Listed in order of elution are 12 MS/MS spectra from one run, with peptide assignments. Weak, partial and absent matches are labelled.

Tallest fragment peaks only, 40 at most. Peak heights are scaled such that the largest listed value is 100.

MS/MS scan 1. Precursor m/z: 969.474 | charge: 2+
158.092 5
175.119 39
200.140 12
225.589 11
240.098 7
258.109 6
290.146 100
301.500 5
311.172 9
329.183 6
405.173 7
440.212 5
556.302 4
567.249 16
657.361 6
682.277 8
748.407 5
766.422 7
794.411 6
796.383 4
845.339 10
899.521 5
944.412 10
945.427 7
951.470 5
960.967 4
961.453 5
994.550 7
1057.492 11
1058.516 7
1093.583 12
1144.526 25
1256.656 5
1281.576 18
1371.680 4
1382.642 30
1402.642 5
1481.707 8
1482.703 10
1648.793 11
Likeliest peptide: AKEQVTHSLVYNYN[Deamidated]DR (fairly confident); alternatively AKEQVTHSLVYN[Deamidated]YNDR (doubtful)
Same sequence; the site is what is uncertain.
Explained peaks under the best match: y2 = 290.15, y1 = 175.12, y11 = 1382.64, y9 = 1144.53, y10 = 1281.58, b10 = 1093.58, b2 = 200.14, y8 = 1057.49, b14 = 1648.79, y6 = 845.34, y7 = 944.41, y12 M+1 = 1482.70, b3-H2O = 311.17, y12 = 1481.71, y5 = 682.28, a7 = 766.42, b9 = 994.55, int(EQ-H2O) = 240.10, y3 = 405.17, b6 = 657.36, b7 = 794.41, b3 = 329.18, int(EQ) = 258.11, b4-NH3 = 440.21, b11 = 1256.66, y1-NH3 = 158.09, y13-H2O++ = 796.38, b5 = 556.30, p-NH3++ = 960.97

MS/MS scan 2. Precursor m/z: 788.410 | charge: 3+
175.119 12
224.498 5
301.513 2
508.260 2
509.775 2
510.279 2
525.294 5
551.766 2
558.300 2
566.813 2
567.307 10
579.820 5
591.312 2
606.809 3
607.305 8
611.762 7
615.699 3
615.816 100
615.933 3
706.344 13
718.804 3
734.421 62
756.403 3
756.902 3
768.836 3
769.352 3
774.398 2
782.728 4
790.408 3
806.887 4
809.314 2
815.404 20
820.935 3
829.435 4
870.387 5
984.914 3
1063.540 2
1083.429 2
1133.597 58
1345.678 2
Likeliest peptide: KGYIEDRRPN[Deamidated]ANVDPYVVTR (fairly confident)
Explained peaks: b10++ = 615.82, y6 = 734.42, y10 = 1133.60, b14++ = 815.40, b6 = 706.34, y1 = 175.12, y10++ = 567.31, b10-NH3++ = 607.31, int(DRRP) = 525.29, p-NH3+++ = 782.73, b14-NH3++ = 806.89, y14++ = 829.44, b10-H2O++ = 606.81, y14-NH3++ = 820.94, b9++ = 558.30, b8++ M+1 = 510.28, y12 = 1345.68, b8++ = 509.78, b5 = 591.31

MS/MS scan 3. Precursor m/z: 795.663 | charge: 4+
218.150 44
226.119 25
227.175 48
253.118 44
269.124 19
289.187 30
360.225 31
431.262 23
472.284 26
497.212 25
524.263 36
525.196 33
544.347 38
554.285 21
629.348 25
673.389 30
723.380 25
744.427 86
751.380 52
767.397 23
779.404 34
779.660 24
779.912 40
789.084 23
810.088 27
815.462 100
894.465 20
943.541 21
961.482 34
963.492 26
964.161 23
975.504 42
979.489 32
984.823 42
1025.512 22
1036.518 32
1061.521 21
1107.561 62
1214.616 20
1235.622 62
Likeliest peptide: ILSDANHPLVQRVDTM[Oxidation]DGAADKAAELAAAAK at M+1 (fairly confident)
Explained peaks: y9 = 815.46, y8 = 744.43, b7 = 751.38, b2 = 227.18, y2 = 218.15, y29+++ = 984.82, b14++ = 779.91, y6 = 544.35, b17++ = 961.48, y4 = 360.23, y7 = 673.39, y3 = 289.19, y24+++ = 810.09, y10++ = 472.28, a7 = 723.38, y14++ = 629.35, b28+++ = 964.16, y5 = 431.26, b19++ = 1025.51, y24++ = 1214.62

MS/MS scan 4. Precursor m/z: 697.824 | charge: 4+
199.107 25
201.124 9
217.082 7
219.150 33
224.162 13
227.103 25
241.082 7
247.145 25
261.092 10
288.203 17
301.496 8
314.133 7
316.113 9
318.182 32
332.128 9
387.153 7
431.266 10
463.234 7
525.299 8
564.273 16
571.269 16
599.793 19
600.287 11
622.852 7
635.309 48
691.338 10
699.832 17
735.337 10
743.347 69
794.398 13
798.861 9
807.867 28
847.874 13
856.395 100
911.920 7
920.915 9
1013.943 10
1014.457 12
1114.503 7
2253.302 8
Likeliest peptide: FVALMEAGEEPESEAAMAAAEEH[Carbamidomethyl]RR (leaning)
Explained peaks: y15++ = 856.40, y13++ = 743.35, y11++ = 635.31, a2 = 219.15, b3 = 318.18, y14++ = 807.87, int(EP-CO) = 199.11, b2 = 247.15, int(EP) = 227.10, y10++ = 599.79, y12++ = 699.83, y9++ = 564.27, y15+++ = 571.27, y15-NH3++ = 847.87, y18++ = 1013.94, b4 = 431.27, int(ME) = 261.09, y14-H2O++ = 798.86, y16++ = 920.92, int(MEA) = 332.13, int(GEE) = 316.11, y3 = 525.30, int(ES) = 217.08, int(EAGE) = 387.15, int(PES) = 314.13, y7++ = 463.23, y16-H2O++ = 911.92

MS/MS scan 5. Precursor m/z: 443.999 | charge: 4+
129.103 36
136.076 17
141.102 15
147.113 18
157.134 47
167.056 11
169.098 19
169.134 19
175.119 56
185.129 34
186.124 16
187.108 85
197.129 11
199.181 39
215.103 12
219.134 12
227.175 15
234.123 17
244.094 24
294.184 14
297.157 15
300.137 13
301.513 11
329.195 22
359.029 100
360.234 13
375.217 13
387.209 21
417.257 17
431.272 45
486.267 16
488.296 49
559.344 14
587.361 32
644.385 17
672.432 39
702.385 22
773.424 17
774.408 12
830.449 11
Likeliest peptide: [Carbamidomethyl]-MKTIDQLLADGVAGKR (doubtful); alternatively MK[Carbamidomethyl]TIDQLLADGVAGKR (doubtful)
Same sequence; the site is what is uncertain.
Explained peaks under the best match: y1 = 175.12, y4 = 431.27, y6 = 587.36, int(ADG) = 244.09, y7 = 702.39, y8++ = 387.21, y8 = 773.42, y14+++ = 486.27, y6++ = 294.18, y3 = 360.23, b2-NH3 = 300.14

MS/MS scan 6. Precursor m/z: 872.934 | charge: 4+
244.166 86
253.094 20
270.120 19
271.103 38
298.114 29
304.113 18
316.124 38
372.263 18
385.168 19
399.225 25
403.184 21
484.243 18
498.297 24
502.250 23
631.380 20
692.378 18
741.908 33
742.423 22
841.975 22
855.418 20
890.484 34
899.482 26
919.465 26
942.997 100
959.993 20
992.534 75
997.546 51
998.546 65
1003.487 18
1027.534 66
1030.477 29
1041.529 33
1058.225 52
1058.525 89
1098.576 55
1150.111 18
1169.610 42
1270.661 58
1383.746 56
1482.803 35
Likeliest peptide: GSGNPADRQFC[Carbamidomethyl]GGSLVSDTVVLTAAHC[Carbamidomethyl]VTGTKPK at M+1 (fairly confident)
Explained peaks: y18++ = 943.00, y2 = 244.17, y19++ = 992.53, y9 = 1027.53, y12 = 1270.66, y13 = 1383.75, y10 = 1098.58, y11 = 1169.61, b4 = 316.12, y14 = 1482.80, y8 = 890.48, y14++ = 741.91, b4-H2O = 298.11, b10 = 1030.48, y17++ = 899.48, y16++ = 841.98, int(VSDT) = 403.18, y6 = 631.38, y13++ = 692.38, int(SDT) = 304.11, y3 = 372.26

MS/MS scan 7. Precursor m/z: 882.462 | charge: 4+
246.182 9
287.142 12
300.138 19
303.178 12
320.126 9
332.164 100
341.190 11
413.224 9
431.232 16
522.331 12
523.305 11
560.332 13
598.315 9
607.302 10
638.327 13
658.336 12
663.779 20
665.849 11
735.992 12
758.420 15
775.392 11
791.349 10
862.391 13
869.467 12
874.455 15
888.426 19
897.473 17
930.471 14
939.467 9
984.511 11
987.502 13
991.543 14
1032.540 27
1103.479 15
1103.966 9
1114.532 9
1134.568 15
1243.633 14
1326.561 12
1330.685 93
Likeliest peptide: SMIVPAMLGHTIAVHN[Deamidated]GKTHVPVFVTESMVGHK at M+1 (fairly confident)
Explained peaks: b3 = 332.16, y12 = 1330.69, y29+++ = 1032.54, y8 = 888.43, int(PAM) = 300.14, b4 = 431.23, y10 = 1134.57, y9 = 987.50, y6 = 658.34, y14-NH3++ = 775.39, y3 = 341.19, y12++ = 665.85, y18++ = 984.51, int(PAMLGH) = 607.30, b4-H2O = 413.22

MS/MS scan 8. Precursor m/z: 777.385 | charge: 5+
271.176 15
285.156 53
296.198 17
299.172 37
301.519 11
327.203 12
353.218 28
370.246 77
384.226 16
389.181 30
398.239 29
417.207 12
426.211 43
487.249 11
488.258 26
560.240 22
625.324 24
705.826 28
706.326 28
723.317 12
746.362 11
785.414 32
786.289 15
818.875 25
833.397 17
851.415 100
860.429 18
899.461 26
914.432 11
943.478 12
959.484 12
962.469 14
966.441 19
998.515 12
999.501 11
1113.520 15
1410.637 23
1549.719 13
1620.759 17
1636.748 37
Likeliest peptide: LGAGVVAANDEFFAEREN[Deamidated]LLKPEPAEFDPEHFGHK at M+1 (tentative); alternatively LGAGVVAAN[Deamidated]DEFFAERENLLKPEPAEFDPEHFGHK at M+1 (doubtful); alternatively LGAGVVAANDEFFAERENLLKPEPAEFDPEHFGHK at M+2 (doubtful)
A deamidated peptide is hard to tell from a heavier isotope of the unmodified one.
Explained peaks under the best match: y7 = 851.42, a5 = 370.25, int(GAGV) = 285.16, y7++ = 426.21, y14 = 1636.75, b4 = 299.17, b5 = 398.24, y12++ M+1 = 706.33, y12++ = 705.83, y4 = 488.26, y14++ = 818.88, y5 = 625.32, y12 = 1410.64, int(PAEFD) = 560.24, y8 = 966.44, y7-H2O = 833.40, b30-NH3++ = 1620.76, a4 = 271.18, y9 = 1113.52, y24+++ = 962.47, int(AGVV) = 327.20, y7-H2O++ = 417.21

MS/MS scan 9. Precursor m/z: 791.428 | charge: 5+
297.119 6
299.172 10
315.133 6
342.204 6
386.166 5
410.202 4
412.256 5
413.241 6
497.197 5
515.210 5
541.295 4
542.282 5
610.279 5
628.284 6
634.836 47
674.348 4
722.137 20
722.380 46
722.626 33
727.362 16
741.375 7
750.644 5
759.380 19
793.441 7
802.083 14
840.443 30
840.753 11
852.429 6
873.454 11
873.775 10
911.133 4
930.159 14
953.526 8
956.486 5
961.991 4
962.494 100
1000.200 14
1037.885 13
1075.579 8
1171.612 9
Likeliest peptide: VIEAEGQILLPGLVDLHTHLREPGREDSETVLTGTR at M+2 (fairly confident)
Explained peaks: y26+++ = 962.49, b8 = 840.44, y14++ = 759.38, b7 = 727.36, y27+++ = 1000.20, y25+++ = 930.16, y21+++ = 802.08, y28+++ = 1037.89, y23+++ = 873.45, int(GQI) = 299.17, b9 = 953.53, y29+++ = 1075.58, b3 = 342.20, int(EGQ) = 315.13, b4 = 413.24, int(EGQ-H2O) = 297.12, int(GQIL) = 412.26, int(AEGQ) = 386.17, b5 = 542.28, y24+++ = 911.13

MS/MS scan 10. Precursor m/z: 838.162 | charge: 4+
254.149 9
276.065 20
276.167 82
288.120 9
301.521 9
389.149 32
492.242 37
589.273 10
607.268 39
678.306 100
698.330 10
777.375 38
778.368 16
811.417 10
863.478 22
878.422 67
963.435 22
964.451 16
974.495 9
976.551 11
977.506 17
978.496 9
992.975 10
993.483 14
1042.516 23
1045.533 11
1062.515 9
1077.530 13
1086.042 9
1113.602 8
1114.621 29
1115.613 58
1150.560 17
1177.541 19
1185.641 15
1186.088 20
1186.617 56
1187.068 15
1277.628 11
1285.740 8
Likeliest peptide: GFRVEMNEVDATLLQHSGVSEAVTVADTDTR at M+2 (confident)
Explained peaks: y6 = 678.31, y2 = 276.17, y8 = 878.42, y5 = 607.27, y7 = 777.38, y4 = 492.24, b19++ = 1042.52, b8 = 963.44, b22++ = 1186.09, b10 = 1177.54, y9 = 977.51, b21++ = 1150.56, b17++ = 964.45, b18++ M+1 = 993.48, b20-NH3++ = 1077.53, b24-NH3++ = 1277.63, b10++ = 589.27, b18++ = 992.98, int(DAT) = 288.12, b20++ = 1086.04, b9 = 1062.52

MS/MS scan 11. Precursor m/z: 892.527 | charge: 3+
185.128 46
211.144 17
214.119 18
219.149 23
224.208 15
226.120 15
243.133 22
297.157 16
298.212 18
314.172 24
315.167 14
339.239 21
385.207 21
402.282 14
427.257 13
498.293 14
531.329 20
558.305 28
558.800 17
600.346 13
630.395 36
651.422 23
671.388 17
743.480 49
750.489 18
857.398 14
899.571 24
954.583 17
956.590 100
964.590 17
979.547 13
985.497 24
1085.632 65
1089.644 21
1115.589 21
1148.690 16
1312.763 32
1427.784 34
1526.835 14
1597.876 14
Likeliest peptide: LALEAPLKQIAVN[Deamidated]GGLEGGVIVEKVR at M+1 (fairly confident)
Explained peaks: y9 = 956.59, y10 = 1085.63, y6 = 743.48, b2 = 185.13, y5 = 630.40, y14 = 1427.78, y13 = 1312.76, int(ALE) = 314.17, y8 = 899.57, int(PLKQIA) = 651.42, int(LE) = 243.13, int(ALEA) = 385.21, int(PLK) = 339.24, y4 = 531.33, int(GGV) = 214.12, b3 = 298.21, int(PL) = 211.14, b9 = 964.59, b11 = 1148.69, b5 = 498.29, y3 = 402.28, y16 = 1597.88, y15 = 1526.84, b4 = 427.26

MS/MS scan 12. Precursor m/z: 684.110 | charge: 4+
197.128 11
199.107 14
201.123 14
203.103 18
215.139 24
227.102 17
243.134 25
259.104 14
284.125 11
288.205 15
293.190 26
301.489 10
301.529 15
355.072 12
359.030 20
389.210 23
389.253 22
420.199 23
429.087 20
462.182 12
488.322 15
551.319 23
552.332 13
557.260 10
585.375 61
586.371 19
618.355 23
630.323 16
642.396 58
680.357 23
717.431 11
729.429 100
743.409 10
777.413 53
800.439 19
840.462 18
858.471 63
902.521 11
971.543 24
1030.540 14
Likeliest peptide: GSNLEFQLGYSHPILVEAPEGISFK at M+1 (tentative)
Explained peaks: y7 = 777.41, y5 = 551.32, y6 = 680.36, y7++ = 389.21, b3 = 259.10

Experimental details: The sample derives from Streptomyces peucetius subsp. caesius. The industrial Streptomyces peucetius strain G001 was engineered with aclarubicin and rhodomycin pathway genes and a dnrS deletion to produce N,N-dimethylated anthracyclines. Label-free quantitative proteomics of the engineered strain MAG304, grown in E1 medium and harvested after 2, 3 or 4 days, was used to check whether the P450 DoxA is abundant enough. Digestion was done with trypsin. Mass spectrometer Q Exactive HF, fragmentation HCD.